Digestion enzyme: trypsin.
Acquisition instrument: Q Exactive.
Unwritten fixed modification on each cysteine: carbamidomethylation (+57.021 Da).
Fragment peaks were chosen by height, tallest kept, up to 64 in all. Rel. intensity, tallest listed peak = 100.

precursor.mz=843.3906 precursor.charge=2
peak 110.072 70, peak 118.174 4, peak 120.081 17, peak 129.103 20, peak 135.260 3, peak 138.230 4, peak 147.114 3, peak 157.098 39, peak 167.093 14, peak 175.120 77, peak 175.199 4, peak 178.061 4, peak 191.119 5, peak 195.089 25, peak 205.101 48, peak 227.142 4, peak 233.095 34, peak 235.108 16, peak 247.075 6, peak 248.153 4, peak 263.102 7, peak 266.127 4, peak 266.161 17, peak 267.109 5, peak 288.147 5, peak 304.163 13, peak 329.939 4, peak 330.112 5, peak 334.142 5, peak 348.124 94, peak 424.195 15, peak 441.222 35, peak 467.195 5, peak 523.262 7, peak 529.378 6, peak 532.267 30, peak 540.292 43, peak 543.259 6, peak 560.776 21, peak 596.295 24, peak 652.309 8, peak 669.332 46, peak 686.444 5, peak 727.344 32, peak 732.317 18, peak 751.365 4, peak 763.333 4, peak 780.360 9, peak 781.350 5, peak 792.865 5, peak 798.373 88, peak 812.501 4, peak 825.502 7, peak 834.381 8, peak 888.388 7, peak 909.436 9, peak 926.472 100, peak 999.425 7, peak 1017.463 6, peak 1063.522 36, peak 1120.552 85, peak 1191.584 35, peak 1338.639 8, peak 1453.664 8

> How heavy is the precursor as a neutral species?
1684.767 Da [(m/z − 1.00728) × 2].

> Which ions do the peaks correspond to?
immonium H (110.072) | immonium F (120.081) | int GH-CO (167.093) | y1 (175.120) | int GH (195.089) | a2 (205.101) | b2 (233.095) | int DF-CO (235.108) | int MD (247.075) | int DF (263.102) | int AGH (266.127) | int HK (266.161) | int HE (267.109) | y2 (304.163) | b3-H2O (330.112) | int DFA (334.142) | b3 (348.124) | y3-NH3 (424.195) | y3 (441.222) | y4-NH3 (523.262) | y8²⁺ (532.267) | y4 (540.292) | y9²⁺ (560.776) | y10²⁺ (596.295) | y5-NH3 (652.309) | y5 (669.332) | y12²⁺ (727.344) | y6-H2O (780.360) | y6-NH3 (781.350) | y13²⁺ (792.865) | y6 (798.373) | parent-H2O²⁺ (834.381) | b8 (888.388) | y7-NH3 (909.436) | y7 (926.472) | b9-H2O (999.425) | b9 (1017.463) | y8 (1063.522) | y9 (1120.552) | y10 (1191.584) | y11 (1338.639) | y12 (1453.664)

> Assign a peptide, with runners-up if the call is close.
{"TMDFAGHKEEVHER": "high"}

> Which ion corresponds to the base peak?
At m/z 926.472: y7, corresponding to the last 7 residues (KEEVHER), charge 1+.